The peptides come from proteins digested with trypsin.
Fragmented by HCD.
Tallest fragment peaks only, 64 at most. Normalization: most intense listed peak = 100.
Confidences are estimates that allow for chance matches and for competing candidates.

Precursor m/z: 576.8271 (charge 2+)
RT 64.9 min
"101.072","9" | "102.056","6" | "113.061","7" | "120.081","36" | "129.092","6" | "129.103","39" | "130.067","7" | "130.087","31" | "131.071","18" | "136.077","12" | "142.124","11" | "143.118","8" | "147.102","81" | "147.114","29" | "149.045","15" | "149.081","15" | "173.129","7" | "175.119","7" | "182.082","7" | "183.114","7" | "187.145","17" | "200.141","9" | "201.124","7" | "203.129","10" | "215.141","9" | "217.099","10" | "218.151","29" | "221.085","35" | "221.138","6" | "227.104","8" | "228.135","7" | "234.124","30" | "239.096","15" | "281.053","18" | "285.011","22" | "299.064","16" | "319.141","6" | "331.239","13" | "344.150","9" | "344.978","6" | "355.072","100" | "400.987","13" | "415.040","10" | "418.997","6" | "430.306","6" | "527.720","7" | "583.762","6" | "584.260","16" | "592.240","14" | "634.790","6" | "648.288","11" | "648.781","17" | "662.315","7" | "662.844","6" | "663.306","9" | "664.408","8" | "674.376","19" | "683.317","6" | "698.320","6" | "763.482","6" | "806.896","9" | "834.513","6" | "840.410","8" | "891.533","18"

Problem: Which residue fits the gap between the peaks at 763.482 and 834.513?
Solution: Spacing 71.031 -> alanine (A), residue mass 71.037.

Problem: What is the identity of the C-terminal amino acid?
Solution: K, lysine.

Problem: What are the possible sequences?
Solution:
#1 NFGAVLQYIK - 0.99

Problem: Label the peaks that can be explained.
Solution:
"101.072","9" immonium Q | "102.056","6" n/a | "113.061","7" n/a | "120.081","36" immonium F | "129.092","6" n/a | "129.103","39" y1-H2O | "130.067","7" n/a | "130.087","31" y1-NH3 | "131.071","18" n/a | "136.077","12" immonium Y | "142.124","11" n/a | "143.118","8" n/a | "147.102","81" n/a | "147.114","29" y1 | "149.045","15" n/a | "149.081","15" n/a | "173.129","7" n/a | "175.119","7" n/a | "182.082","7" n/a | "183.114","7" n/a | "187.145","17" n/a | "200.141","9" n/a | "201.124","7" n/a | "203.129","10" n/a | "215.141","9" n/a | "217.099","10" n/a | "218.151","29" n/a | "221.085","35" n/a | "221.138","6" n/a | "227.104","8" n/a | "228.135","7" n/a | "234.124","30" a2 | "239.096","15" n/a | "281.053","18" n/a | "285.011","22" n/a | "299.064","16" n/a | "319.141","6" b3 | "331.239","13" n/a | "344.150","9" n/a | "344.978","6" n/a | "355.072","100" n/a | "400.987","13" n/a | "415.040","10" n/a | "418.997","6" n/a | "430.306","6" n/a | "527.720","7" n/a | "583.762","6" n/a | "584.260","16" n/a | "592.240","14" n/a | "634.790","6" n/a | "648.288","11" n/a | "648.781","17" n/a | "662.315","7" n/a | "662.844","6" n/a | "663.306","9" n/a | "664.408","8" y5 | "674.376","19" n/a | "683.317","6" n/a | "698.320","6" n/a | "763.482","6" y6 | "806.896","9" n/a | "834.513","6" y7 | "840.410","8" n/a | "891.533","18" y8

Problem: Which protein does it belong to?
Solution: ATPase expression protein 3 (AEP3, Q12089), residues 452 to 461.

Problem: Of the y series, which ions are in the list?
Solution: y1, y5, y6, y7 and y8.